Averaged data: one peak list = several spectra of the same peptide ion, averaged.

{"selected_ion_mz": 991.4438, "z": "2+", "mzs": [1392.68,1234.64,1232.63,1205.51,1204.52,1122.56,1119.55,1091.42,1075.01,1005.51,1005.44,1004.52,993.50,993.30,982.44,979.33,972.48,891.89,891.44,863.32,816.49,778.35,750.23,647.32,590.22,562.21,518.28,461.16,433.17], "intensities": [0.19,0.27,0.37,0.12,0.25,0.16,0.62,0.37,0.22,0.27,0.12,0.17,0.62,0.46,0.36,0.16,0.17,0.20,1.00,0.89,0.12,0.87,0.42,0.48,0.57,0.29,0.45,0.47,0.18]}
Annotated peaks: 433.17 a4, 461.16 b4, 518.28 y4, 562.21 a5, 590.22 b5, 647.32 y5, 750.23 b6, 778.35 y6, 863.32 b7, 891.44 y7, 982.44 p-18^2+, 1004.52 y8, 1091.42 b9, 1119.55 y9, 1204.52 b10, 1205.51 b10 13C, 1232.63 y10, 1392.68 y11
Matches:
1. AEMEEC[Carbamidomethyl]IDLIMEELEK | 0.99
Modified residues: carbamidomethylation on C6
Chemical formula: C82H136N18O32S3
Calculated monoisotopic mass: 1980.8730 Da
Intensity explained: 74%
Bonds covered: 9 of 15

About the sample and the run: organism=Zea mays. Fragmentation method: CID.